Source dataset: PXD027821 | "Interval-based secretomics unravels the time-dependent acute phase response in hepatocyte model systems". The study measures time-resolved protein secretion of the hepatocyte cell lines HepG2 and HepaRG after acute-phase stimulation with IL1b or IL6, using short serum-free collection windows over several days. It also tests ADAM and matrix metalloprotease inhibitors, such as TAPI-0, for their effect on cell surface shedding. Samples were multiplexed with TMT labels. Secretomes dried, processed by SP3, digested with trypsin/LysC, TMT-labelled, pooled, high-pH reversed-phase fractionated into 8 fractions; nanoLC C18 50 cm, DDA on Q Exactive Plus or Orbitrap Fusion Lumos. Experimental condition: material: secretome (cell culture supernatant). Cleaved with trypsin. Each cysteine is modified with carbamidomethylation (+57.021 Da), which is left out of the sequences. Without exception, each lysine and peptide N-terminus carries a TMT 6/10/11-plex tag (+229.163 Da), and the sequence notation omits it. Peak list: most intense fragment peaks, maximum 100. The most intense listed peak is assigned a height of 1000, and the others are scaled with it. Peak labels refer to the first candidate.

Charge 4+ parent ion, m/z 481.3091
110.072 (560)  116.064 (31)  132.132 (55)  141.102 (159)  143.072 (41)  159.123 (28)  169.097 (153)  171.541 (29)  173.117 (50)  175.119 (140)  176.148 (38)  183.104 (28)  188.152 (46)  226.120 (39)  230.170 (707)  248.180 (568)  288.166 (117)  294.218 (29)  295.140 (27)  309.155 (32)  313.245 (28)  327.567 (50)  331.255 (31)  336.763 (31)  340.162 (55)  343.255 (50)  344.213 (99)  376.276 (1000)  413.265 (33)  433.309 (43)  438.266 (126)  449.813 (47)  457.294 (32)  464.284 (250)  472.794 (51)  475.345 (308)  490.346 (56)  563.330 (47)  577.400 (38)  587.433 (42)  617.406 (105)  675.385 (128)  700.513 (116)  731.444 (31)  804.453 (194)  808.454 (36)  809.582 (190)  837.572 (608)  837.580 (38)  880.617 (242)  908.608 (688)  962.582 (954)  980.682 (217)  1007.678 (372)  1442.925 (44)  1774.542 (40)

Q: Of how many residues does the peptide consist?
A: It contains 12 residues.

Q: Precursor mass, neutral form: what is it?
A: Using (m/z − 1.00728) × 4, the mass is 1921.207 Da.

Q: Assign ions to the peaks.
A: 110.072 imm. H, 141.102 int(PA-CO), 169.097 int(PA), 226.120 int(PAG), 230.170 tag ion, 294.218 b_1^2+, 340.162 int(PAGN), 376.276 y_1, 475.345 y_2, 587.433 b_1, 700.513 b_2, 809.582 a_3, 837.572 b_3, 880.617 a_4, 908.608 b_4, 1007.678 b_5

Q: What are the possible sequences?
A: KLHAVPAGNTVK, probability 0.99